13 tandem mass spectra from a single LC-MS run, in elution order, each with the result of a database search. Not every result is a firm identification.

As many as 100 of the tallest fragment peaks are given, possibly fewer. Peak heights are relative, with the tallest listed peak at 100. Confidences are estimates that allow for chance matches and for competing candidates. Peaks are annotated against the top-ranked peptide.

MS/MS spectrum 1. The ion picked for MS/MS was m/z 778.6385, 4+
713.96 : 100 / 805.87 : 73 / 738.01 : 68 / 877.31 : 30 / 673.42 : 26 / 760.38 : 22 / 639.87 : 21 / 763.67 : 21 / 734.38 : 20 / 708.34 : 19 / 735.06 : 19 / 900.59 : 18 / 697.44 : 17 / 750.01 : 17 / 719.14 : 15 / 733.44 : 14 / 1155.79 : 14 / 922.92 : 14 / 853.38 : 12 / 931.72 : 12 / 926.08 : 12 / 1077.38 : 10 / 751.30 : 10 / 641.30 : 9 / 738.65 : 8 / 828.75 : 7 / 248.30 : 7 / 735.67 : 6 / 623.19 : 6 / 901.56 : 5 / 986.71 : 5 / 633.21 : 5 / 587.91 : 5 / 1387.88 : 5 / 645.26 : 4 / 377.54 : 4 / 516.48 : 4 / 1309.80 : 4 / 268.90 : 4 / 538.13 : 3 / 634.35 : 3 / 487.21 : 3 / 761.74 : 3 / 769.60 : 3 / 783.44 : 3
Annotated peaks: no ion series assigned
Best candidate: none found

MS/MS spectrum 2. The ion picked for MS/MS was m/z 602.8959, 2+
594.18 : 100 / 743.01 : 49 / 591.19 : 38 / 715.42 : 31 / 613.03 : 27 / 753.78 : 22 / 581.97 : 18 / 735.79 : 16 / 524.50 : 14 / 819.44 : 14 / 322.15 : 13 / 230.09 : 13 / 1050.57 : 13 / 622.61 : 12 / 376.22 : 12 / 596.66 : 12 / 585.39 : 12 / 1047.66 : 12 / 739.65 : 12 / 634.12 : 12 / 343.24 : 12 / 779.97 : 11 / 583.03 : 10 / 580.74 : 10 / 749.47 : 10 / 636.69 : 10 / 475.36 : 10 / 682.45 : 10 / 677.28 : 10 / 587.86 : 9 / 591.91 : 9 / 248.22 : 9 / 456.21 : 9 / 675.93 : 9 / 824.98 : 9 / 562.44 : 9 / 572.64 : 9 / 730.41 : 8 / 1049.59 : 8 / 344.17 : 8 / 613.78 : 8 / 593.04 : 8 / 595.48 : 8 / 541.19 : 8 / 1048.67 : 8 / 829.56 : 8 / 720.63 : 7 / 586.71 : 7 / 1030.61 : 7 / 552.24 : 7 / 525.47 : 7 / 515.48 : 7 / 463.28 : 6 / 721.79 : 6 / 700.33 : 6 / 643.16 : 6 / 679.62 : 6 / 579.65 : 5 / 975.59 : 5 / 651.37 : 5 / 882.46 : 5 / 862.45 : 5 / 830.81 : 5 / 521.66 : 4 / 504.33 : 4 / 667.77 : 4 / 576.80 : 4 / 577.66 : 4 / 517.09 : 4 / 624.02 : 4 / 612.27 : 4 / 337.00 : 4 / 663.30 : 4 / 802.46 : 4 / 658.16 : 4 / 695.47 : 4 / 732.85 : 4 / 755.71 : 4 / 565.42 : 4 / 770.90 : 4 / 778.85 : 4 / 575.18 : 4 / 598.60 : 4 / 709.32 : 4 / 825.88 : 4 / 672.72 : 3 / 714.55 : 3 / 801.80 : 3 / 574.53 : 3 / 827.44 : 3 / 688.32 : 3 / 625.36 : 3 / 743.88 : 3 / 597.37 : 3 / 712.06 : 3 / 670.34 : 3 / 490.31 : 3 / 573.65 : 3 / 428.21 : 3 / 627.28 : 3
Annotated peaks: y3 +PAR = 343.24, y4 +L = 456.21, y6 +LL = 682.45, y7 +H = 819.44, b4 = 749.47, b5 +L = 862.45, b7 +PA = 1030.61, y7-NH3 = 802.46, p-H2O++ = 594.18
Best candidate: [+229.1629]-RHLLLPAR (confidence 0.65); something else (confidence 0.35)

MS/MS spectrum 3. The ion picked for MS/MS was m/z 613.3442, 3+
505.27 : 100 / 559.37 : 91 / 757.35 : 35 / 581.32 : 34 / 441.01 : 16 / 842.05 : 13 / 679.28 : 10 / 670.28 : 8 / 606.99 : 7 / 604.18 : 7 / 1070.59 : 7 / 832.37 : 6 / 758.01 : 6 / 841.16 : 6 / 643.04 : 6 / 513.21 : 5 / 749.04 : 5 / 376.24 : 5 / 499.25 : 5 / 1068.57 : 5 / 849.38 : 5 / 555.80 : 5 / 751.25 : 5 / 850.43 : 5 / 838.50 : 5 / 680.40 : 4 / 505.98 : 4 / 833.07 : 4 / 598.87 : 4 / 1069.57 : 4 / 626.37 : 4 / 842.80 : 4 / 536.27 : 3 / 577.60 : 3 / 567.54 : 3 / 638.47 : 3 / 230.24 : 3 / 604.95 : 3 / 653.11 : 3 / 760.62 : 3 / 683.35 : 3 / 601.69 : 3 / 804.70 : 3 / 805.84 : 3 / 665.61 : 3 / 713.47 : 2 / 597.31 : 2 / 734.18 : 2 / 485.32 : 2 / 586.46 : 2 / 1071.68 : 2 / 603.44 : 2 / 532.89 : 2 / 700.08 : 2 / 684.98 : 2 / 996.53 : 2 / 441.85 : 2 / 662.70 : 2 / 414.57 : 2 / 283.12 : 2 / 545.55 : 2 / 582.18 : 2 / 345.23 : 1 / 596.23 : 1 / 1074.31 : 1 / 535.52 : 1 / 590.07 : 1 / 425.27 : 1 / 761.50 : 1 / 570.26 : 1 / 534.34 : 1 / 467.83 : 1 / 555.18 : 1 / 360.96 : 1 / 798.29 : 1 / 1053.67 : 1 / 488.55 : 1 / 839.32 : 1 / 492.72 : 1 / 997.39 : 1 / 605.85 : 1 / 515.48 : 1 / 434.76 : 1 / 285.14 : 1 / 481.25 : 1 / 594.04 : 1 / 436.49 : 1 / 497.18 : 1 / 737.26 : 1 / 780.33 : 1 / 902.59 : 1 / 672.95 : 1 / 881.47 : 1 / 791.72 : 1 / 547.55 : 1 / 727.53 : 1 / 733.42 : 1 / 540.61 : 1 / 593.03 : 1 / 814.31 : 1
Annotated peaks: no ion series assigned
Best candidate: no confident match

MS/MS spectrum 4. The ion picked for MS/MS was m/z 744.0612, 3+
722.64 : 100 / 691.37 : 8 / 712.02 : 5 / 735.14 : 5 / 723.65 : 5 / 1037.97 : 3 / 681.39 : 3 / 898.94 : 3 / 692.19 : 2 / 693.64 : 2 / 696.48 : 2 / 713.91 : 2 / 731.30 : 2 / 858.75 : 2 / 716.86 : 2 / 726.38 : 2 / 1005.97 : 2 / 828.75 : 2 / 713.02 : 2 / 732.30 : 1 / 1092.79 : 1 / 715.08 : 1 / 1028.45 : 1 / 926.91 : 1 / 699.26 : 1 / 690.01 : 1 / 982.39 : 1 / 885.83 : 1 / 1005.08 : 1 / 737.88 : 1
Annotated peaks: no ion series assigned
Best candidate: not identified

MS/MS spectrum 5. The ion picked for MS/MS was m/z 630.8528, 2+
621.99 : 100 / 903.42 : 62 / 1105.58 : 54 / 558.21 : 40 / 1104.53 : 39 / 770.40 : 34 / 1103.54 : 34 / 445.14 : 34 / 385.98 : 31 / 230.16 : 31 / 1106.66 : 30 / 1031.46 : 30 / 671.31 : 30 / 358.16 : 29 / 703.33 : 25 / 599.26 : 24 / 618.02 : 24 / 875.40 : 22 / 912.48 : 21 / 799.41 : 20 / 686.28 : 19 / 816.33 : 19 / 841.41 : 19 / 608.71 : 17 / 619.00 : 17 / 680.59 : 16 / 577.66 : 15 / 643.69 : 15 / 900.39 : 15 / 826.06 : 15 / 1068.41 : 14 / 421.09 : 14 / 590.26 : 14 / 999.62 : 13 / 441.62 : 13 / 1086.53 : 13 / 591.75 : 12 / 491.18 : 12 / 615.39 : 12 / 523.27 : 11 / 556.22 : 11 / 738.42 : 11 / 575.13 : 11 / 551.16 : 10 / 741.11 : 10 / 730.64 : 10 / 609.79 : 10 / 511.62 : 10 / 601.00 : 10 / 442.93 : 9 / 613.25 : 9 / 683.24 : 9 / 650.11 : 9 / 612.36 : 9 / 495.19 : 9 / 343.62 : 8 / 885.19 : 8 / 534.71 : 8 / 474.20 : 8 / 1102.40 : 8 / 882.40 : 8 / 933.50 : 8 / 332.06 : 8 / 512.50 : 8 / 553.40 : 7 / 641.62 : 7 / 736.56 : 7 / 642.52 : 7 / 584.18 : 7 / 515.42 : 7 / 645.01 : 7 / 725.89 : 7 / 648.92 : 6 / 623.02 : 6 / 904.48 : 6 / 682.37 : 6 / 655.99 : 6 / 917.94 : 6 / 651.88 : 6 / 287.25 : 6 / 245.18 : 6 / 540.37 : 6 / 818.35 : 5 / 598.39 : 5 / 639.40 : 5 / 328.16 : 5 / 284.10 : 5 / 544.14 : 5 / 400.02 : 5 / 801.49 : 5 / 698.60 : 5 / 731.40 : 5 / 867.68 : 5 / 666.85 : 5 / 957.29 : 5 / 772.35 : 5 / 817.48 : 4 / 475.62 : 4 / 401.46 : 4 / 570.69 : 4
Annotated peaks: y4 = 575.13, y5 +Y = 738.42, y6 +H = 875.40, b1 +[+229.1629]-G = 287.25, b2 +V = 385.98, b3 +H = 523.27, b4 +Y = 686.28, b5 +I = 799.41, b6 +T = 900.39, b7 +W = 1086.53, y3-NH3 = 445.14, b6-H2O = 882.40, a2 = 358.16, a3 = 495.19, p-H2O++ = 621.99
Best candidate: [+229.1629]-GVHYITWR (confidence 0.65); something else (confidence 0.35)

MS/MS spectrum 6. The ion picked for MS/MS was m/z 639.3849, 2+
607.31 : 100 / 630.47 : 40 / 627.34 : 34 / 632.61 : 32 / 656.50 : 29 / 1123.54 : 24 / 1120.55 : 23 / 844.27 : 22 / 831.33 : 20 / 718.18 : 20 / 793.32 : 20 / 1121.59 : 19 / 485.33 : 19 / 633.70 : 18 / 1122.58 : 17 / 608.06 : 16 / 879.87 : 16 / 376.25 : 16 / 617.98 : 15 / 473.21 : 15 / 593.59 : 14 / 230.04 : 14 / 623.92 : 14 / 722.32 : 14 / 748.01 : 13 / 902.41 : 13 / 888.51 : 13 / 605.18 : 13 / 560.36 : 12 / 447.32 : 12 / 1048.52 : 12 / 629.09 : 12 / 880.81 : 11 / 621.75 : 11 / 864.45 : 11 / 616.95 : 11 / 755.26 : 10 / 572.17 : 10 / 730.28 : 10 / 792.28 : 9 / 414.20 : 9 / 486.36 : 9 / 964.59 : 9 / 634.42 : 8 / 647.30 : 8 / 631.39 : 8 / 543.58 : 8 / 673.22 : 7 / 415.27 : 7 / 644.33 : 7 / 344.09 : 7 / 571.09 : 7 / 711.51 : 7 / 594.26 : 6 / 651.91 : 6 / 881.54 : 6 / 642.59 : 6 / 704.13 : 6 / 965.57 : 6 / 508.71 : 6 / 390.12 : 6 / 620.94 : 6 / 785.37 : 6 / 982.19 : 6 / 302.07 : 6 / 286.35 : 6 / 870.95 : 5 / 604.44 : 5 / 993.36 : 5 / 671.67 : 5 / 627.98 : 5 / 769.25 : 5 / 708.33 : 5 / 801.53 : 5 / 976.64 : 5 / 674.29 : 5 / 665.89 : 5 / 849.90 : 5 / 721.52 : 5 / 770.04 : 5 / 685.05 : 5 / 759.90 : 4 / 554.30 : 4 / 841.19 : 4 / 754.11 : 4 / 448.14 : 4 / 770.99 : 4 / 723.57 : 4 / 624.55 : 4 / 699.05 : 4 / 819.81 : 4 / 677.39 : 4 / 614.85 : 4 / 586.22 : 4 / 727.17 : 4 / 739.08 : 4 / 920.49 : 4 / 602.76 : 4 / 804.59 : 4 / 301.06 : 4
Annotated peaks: y1 +K[+229.1629] = 376.25, y2 +A = 447.32, y3 +L = 560.36, y5 +QL = 801.53, y6 +S = 888.51, b1 +[+229.1629]-C[+57.0215] = 390.12, b3 +SQ = 605.18, b4 +L = 718.18, b5 +L = 831.33, b6 +A = 902.41, p-H2O++ = 630.47, y2 13C = 448.14
Best candidate: [+229.1629]-C[+57.0215]SQLLAK[+229.1629] (confidence 0.85); something else (confidence 0.15)

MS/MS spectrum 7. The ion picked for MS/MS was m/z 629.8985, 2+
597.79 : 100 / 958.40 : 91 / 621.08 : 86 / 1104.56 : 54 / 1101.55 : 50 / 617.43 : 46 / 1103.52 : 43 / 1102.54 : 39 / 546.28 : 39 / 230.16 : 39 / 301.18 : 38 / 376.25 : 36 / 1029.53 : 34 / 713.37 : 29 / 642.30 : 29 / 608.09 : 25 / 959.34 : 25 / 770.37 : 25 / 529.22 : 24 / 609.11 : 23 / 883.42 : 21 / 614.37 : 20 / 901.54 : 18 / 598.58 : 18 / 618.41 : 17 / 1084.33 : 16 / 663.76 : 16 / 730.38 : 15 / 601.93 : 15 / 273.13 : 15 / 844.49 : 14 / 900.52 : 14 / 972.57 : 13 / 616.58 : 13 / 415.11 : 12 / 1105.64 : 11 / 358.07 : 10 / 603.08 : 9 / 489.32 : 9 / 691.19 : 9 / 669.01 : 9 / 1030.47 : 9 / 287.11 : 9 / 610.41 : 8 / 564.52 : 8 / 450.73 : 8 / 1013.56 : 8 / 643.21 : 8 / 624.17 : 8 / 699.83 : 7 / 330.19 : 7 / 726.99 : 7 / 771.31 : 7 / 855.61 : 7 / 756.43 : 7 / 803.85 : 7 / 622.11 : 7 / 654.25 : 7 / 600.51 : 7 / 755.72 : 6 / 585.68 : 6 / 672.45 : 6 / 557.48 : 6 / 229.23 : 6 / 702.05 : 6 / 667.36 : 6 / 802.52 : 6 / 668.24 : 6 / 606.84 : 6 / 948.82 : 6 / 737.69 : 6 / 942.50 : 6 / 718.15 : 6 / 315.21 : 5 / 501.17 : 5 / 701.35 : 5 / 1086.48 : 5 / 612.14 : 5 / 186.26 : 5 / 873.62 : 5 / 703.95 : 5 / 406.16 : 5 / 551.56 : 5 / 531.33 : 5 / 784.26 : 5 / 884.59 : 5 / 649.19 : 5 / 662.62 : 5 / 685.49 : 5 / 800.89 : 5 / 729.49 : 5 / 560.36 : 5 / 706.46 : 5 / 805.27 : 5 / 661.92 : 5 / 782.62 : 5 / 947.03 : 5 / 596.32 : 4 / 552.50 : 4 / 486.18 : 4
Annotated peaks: no ion series assigned
Best candidate: not identified

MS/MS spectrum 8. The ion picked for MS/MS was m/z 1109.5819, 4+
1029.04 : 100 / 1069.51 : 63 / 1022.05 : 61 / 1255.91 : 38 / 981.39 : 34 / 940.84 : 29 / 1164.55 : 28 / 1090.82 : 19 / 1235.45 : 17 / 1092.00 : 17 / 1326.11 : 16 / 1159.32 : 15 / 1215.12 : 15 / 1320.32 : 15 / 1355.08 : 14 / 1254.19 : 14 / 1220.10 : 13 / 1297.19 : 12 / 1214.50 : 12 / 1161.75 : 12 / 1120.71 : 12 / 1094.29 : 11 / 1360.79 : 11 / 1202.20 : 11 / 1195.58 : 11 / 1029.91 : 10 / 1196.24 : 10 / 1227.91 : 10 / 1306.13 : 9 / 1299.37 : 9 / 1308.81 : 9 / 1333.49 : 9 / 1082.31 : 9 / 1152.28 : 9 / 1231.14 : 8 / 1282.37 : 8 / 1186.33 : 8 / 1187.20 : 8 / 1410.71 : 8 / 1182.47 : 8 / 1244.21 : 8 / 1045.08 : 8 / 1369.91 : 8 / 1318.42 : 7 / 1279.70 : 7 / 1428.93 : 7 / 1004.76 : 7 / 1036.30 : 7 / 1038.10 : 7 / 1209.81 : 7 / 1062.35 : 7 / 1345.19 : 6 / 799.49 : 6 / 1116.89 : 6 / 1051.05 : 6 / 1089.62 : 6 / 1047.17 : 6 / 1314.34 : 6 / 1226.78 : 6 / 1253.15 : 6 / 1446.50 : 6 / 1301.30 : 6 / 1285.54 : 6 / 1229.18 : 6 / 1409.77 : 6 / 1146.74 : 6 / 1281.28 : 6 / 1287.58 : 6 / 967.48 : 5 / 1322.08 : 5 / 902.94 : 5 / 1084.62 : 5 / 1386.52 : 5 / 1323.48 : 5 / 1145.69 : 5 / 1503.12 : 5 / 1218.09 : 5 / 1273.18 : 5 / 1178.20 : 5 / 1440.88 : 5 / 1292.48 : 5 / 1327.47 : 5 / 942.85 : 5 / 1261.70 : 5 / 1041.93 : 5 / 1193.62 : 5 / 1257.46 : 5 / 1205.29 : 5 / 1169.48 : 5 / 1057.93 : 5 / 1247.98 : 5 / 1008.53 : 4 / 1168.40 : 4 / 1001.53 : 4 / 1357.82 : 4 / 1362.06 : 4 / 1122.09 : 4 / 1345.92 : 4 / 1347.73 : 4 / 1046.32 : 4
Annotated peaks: no ion series assigned
Best candidate: not identified

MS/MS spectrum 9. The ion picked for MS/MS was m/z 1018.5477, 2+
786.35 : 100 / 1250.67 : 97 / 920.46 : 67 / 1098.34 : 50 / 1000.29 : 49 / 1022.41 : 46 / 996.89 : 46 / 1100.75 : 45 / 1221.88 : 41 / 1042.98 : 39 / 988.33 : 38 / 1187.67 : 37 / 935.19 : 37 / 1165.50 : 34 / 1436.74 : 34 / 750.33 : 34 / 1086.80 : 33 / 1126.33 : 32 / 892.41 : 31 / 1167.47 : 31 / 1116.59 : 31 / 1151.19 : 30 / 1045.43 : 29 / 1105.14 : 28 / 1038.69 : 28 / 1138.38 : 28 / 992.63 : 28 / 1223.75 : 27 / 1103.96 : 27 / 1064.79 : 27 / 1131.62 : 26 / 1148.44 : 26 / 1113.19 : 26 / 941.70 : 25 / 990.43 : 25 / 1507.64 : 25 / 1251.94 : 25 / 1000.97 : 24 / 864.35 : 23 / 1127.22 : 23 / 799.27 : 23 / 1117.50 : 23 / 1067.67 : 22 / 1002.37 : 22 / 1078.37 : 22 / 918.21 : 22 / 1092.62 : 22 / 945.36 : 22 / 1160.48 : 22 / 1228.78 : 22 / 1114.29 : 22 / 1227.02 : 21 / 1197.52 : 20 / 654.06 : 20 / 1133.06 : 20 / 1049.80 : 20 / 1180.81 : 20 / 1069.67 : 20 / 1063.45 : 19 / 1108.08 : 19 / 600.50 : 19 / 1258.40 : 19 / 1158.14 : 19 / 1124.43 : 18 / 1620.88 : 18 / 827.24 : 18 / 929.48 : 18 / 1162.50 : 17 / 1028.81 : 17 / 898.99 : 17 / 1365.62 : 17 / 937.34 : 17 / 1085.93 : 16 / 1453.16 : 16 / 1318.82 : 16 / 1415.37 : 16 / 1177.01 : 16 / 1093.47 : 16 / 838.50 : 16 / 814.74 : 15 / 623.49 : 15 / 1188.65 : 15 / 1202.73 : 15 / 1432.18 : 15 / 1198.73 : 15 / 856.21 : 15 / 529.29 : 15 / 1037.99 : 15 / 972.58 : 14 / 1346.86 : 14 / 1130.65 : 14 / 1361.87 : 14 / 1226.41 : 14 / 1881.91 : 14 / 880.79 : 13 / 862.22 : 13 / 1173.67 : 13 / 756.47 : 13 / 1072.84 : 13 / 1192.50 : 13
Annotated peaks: y6 = 920.46, y8 +AT = 1092.62, y10 +GT = 1250.67, y11 +D = 1365.62, y12 +A = 1436.74, y13 +A = 1507.64, y14 +L = 1620.88, b2 +[+229.1629]-WL = 529.29, b3 +A = 600.50, b5 +AD = 786.35, b9 = 1116.59, y8 13C = 1093.47, b9 13C = 1117.50
Best candidate: [+229.1629]-WLAADGTATPSLC[+57.0215]SK[+229.1629] (confidence 0.80); something else (confidence 0.20)

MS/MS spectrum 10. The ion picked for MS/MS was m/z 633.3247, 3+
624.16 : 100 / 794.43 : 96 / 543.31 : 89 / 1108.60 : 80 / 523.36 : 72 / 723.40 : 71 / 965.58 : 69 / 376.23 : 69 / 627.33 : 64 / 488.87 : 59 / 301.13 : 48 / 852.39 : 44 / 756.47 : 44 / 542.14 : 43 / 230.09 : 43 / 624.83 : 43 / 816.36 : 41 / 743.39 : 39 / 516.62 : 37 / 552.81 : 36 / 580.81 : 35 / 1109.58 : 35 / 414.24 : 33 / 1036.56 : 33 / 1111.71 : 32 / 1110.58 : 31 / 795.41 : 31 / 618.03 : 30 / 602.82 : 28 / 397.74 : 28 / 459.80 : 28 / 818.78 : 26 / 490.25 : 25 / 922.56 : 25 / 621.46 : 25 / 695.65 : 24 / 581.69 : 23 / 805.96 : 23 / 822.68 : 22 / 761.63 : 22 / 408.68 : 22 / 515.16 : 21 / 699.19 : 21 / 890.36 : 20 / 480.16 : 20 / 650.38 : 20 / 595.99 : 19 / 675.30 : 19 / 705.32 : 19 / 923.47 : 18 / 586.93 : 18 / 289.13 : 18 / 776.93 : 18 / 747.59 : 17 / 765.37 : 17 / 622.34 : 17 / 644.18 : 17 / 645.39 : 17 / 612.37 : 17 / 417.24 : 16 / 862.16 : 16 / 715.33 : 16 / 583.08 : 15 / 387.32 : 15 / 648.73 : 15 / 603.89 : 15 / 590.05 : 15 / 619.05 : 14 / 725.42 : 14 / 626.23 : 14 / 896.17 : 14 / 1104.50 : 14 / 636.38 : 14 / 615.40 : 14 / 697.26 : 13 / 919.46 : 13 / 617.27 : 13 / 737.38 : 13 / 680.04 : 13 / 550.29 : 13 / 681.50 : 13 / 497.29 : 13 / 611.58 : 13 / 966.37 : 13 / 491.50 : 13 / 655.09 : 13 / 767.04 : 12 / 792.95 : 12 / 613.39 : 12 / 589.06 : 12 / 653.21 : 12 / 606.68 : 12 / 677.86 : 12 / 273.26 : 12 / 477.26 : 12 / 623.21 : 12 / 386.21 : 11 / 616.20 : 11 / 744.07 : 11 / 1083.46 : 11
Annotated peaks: y3 +VLR = 387.32, y4 +Y = 550.29, y5 +F = 697.26, y6 +P = 794.43, y6++ = 397.74, y7 +Q = 922.56, y8++ +C[+57.0215] = 542.14, b5 = 816.36, b6++ +C[+57.0215] = 488.87, b7 +Q = 1104.50, b7++ = 552.81, b10++ +PFY = 756.47, b11++ +V = 805.96, a2 = 417.24, p-H2O+++ = 627.33, y6 13C = 795.41, y7 13C = 923.47
Best candidate: [+229.1629]-QSWGQC[+57.0215]QPFYVLR (confidence 0.90)

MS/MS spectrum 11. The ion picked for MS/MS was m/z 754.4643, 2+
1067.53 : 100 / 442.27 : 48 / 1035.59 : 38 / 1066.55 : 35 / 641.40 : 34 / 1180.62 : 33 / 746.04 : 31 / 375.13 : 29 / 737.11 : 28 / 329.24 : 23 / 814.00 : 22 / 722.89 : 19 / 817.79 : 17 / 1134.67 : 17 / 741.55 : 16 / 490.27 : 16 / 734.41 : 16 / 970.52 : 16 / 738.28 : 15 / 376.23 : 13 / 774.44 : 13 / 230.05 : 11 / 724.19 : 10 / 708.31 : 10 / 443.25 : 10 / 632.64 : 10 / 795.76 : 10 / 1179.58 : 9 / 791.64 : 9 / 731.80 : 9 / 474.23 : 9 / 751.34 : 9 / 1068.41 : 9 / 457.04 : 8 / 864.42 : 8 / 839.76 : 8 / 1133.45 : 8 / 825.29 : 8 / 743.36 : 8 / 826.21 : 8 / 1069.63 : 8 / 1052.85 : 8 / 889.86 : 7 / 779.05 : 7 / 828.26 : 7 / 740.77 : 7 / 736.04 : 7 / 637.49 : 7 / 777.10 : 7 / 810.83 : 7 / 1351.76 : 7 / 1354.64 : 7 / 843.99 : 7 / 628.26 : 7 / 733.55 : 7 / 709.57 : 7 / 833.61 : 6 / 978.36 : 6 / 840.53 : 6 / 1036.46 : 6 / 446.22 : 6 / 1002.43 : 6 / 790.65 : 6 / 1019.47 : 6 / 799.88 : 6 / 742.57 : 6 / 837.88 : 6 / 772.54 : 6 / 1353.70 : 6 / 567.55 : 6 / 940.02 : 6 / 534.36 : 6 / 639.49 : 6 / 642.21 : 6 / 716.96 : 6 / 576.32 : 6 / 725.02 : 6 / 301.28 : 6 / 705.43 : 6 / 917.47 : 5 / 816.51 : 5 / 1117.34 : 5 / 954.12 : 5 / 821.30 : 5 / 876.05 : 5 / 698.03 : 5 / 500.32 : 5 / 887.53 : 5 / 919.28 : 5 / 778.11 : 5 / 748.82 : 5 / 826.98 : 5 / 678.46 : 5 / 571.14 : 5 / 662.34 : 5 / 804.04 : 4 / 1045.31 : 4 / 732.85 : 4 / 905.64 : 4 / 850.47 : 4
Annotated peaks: no ion series assigned
Best candidate: no reliable match

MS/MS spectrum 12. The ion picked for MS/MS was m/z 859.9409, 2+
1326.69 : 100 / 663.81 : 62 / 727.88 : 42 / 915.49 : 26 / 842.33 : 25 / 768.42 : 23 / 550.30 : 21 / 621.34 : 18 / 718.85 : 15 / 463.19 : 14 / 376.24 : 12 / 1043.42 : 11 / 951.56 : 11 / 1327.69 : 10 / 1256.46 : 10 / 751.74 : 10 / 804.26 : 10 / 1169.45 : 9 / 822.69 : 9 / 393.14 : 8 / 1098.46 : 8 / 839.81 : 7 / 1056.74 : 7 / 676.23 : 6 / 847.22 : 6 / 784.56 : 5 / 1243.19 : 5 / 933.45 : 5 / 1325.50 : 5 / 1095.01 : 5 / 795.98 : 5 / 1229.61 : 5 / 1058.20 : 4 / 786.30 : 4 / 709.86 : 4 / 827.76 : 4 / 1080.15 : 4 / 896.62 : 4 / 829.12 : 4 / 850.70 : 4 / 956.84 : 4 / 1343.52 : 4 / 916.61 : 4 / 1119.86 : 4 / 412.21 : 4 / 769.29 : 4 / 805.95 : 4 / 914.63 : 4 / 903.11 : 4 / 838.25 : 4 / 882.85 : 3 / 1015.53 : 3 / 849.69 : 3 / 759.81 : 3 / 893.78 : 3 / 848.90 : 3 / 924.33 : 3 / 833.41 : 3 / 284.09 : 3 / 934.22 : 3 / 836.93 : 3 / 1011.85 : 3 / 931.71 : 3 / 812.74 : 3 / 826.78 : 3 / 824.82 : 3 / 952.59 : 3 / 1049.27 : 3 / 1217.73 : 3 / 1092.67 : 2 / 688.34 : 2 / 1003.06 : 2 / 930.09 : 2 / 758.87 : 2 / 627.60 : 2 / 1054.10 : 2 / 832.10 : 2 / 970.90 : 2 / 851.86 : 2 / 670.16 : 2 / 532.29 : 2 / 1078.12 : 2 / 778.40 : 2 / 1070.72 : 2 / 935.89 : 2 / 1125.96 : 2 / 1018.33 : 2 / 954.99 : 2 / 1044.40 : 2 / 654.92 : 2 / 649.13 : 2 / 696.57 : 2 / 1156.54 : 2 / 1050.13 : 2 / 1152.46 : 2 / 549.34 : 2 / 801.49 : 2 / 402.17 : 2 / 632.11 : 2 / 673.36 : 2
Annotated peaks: no ion series assigned
Best candidate: unassigned

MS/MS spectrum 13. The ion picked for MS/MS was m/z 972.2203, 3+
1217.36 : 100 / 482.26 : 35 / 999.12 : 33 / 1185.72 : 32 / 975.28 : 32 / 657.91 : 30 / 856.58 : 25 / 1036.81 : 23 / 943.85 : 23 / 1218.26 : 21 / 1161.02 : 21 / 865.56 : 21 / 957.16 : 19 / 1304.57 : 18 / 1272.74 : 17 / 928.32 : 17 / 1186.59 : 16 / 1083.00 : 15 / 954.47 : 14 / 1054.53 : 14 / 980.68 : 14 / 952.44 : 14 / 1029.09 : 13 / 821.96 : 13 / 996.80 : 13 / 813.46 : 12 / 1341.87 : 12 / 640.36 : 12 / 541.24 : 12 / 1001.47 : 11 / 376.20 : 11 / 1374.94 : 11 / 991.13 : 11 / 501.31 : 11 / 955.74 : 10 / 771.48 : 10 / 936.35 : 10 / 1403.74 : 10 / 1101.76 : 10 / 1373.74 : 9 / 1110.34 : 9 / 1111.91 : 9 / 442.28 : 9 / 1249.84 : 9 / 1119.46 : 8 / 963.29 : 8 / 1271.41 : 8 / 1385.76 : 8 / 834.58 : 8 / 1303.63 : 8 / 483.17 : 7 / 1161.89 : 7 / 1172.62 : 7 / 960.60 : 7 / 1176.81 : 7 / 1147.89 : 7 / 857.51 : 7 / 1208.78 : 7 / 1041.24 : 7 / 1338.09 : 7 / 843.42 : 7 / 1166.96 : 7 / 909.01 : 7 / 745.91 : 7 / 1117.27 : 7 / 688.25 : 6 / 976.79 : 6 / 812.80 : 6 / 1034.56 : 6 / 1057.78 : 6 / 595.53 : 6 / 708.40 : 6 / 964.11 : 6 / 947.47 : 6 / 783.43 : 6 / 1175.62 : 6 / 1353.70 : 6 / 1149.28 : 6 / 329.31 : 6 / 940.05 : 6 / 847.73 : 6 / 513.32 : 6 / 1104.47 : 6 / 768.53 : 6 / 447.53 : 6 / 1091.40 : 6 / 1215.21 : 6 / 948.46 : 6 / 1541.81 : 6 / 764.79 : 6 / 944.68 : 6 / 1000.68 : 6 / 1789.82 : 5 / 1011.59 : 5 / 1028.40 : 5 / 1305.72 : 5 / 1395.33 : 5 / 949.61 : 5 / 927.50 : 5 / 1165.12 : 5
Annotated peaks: y4 = 482.26, y5 +I = 595.53, y6 +L = 708.40, y9 +PPV = 1001.47, y9++ = 501.31, y11 +PS = 1185.72, y12 +S = 1272.74, y13 +T = 1373.74, y17++ = 909.01, y18++ +S = 952.44, b7 = 1011.59, b10++ +STD = 657.91, b12 +NL = 1541.81, b12++ = 771.48, b13++ +T = 821.96, b14++ +S = 865.56, b18++ = 1054.53, b20++ +VL = 1161.02, b21++ +I = 1217.36, b14-H2O++ = 856.58, y4 13C = 483.17, y11 13C = 1186.59
Best candidate: [+229.1629]-IRDNLGISTDNLTSPSPPVLIPPLR (confidence 0.95)

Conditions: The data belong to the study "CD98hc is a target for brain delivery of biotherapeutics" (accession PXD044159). The sample was taken from Homo sapiens. Digested with trypsin. These are CID spectra acquired on Orbitrap Fusion. Fragment tolerance: 0.5 m/z.